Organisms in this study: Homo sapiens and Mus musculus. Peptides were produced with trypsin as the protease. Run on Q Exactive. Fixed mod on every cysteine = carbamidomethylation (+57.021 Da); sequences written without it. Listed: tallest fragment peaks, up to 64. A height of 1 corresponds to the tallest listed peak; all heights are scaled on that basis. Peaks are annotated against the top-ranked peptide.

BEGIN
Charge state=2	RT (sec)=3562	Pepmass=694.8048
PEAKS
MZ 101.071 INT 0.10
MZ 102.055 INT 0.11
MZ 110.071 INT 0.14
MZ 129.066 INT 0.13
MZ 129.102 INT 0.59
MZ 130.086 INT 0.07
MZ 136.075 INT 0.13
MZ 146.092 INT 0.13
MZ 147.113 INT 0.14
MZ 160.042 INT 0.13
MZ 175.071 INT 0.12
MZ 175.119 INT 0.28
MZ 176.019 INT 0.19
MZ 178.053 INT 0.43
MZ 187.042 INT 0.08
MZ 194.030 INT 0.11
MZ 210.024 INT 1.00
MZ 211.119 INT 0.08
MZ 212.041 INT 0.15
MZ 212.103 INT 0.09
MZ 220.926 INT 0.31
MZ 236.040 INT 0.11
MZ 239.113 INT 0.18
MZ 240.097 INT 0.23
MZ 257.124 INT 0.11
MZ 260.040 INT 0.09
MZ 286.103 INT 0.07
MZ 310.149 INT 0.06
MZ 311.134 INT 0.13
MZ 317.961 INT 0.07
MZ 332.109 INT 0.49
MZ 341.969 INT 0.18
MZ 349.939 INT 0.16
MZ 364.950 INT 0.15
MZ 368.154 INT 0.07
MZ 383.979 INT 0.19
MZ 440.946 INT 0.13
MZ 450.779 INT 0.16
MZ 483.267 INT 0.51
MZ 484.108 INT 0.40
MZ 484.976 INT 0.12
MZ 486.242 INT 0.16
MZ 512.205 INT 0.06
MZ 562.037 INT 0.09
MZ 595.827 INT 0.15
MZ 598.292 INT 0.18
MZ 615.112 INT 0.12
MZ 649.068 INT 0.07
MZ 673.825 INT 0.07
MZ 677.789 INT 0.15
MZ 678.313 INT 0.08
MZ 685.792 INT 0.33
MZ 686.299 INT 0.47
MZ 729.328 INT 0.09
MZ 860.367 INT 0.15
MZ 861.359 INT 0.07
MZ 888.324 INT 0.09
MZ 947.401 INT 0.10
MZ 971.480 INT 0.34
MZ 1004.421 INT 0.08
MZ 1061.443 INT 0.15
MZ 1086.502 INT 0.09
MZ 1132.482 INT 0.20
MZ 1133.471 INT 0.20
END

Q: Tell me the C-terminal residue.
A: Arginine [R].

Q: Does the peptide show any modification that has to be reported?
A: None.

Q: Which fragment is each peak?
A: 175.119 (y1 +R), 483.267 (y5), 598.292 (y6 +D), 729.328 (y7 +M), 860.367 (y8 +M), 947.401 (y9 +S), 1004.421 (y10 +G), 1061.443 (y11 +G), 1132.482 (y12 +A), 257.124 (b2 +QQ), 239.113 (b2-H2O), 240.097 (b2-NH3), 310.149 (b3-H2O), 311.134 (b3-NH3), 368.154 (b4-NH3), 512.205 (b6-NH3), 888.324 (b9-H2O), 101.071 (a1), 685.792 (precursor-H2O^2+), 686.299 (precursor-NH3^2+), 212.103 (internal-GPG)

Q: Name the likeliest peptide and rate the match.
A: QQAGGSMMDGPGPR
Certainty: near certain
Alternatives: nothing close